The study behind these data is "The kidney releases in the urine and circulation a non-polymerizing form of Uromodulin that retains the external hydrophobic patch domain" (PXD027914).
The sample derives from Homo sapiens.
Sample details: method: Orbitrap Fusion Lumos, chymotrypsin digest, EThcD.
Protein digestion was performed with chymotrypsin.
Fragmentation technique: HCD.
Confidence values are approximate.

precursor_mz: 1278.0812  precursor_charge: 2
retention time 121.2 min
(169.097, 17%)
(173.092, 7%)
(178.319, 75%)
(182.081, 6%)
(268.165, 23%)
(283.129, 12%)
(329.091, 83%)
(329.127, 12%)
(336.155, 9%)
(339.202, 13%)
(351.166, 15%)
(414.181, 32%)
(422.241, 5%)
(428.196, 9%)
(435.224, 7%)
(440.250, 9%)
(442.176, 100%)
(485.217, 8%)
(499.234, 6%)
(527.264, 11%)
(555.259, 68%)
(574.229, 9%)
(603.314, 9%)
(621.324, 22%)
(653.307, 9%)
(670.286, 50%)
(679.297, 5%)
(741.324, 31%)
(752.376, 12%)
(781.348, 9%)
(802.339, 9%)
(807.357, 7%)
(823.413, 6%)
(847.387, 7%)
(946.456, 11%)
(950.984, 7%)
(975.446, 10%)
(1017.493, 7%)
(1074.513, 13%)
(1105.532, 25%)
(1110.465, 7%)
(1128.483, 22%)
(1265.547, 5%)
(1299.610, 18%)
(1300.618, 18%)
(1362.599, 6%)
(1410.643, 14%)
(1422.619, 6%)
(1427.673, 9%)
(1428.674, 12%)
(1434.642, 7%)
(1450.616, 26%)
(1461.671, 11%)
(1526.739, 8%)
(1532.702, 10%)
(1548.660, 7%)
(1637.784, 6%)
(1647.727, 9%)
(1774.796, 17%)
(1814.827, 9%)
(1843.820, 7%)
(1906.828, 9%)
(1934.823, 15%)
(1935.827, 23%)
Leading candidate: [Gln->pyro-Glu]-QGC[Carbamidomethyl]LLDAC[Carbamidomethyl]QVQGHPGGLC[Carbamidomethyl]PAVATY (confidence 0.99)
Chemical formula: C108H167N31O35S3
Calculated monoisotopic mass: 2554.1403 Da
Mass error: +3.0 ppm
Neutral mass: 2554.148 Da
Order not shown by the fragments: Q1-C3, C8-Q9, G12-H13, P14-L17, P19-A22
Peak labels: PA internal at 169.097, AT internal at 173.092, y1 at 182.081, PAV internal at 268.165, y2 at 283.129, b3 at 329.091, C[Carbamidomethyl]PA internal at 329.127, y3-H2O at 336.155, PAVA internal at 339.202, a4 at 414.181, GLC[Carbamidomethyl]P internal at 428.196, y4-H2O at 435.224, PAVAT internal at 440.250, b4 at 442.176, PGGLC[Carbamidomethyl] internal at 485.217, a5 at 527.264, b5 at 555.259, y6-H2O at 603.314, y6 at 621.324, b6 at 670.286, b7 at 741.324, y7 at 781.348, y11 at 1105.532, b10-H2O at 1110.465, b10 at 1128.483, y13 at 1299.610, y13 isotope at 1300.618, y14-NH3 at 1410.643, a13 at 1422.619, y14 at 1427.673, y14 isotope at 1428.674, b13 at 1450.616, y15 at 1526.739, y16-NH3 at 1637.784, b17 at 1774.796, y17 at 1814.827, a18 at 1906.828, b18 at 1934.823, b18 isotope at 1935.827